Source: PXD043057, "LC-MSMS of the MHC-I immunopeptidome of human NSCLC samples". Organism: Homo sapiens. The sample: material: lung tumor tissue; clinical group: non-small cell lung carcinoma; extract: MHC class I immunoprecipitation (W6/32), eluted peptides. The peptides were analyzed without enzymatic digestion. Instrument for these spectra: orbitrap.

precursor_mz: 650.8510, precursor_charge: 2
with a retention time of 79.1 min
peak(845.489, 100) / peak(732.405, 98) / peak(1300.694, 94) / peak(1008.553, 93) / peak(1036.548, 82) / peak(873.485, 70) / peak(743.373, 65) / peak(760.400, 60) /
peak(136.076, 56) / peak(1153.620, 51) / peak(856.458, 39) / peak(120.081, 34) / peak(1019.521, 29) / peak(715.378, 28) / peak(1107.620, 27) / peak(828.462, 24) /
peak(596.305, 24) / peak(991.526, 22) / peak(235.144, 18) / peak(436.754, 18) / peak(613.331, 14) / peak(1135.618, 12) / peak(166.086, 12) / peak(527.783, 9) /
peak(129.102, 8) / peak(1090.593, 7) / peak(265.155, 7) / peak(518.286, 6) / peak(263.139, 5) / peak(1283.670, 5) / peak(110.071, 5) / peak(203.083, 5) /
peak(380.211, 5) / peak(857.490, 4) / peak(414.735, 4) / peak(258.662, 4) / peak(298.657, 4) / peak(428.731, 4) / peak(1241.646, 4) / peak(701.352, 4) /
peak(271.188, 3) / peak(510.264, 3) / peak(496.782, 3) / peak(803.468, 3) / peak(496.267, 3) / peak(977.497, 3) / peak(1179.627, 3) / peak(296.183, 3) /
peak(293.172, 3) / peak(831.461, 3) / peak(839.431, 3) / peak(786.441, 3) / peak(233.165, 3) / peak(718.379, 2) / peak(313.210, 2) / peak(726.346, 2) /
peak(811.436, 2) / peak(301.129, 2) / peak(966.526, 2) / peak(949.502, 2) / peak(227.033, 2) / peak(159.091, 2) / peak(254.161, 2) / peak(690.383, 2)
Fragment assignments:
mz,ion
166.086,y1
265.155,y2
313.210,b2
613.331,b4
760.400,b5
873.485,b6
1036.548,b7
1135.618,b8
296.183,b2-NH3
596.305,b4-NH3
298.657,b4-NH3^2
743.373,b5-NH3
856.458,b6-NH3
428.731,b6-NH3^2
1019.521,b7-NH3
510.264,b7-NH3^2
732.405,a5
845.489,a6
1008.553,a7
1107.620,a8
1300.694,p
235.144,internal YV-CO
263.139,internal YV
301.129,internal WN
120.081,imm(F)
136.076,imm(Y)
159.091,imm(W)
Candidate: RRWNFIYVF, probability 99%
Molecular formula: C65H89N17O12 | Calculated mass: 1299.6877 Da | Explained intensity: 79% | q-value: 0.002 | Protein's organism: Homo sapiens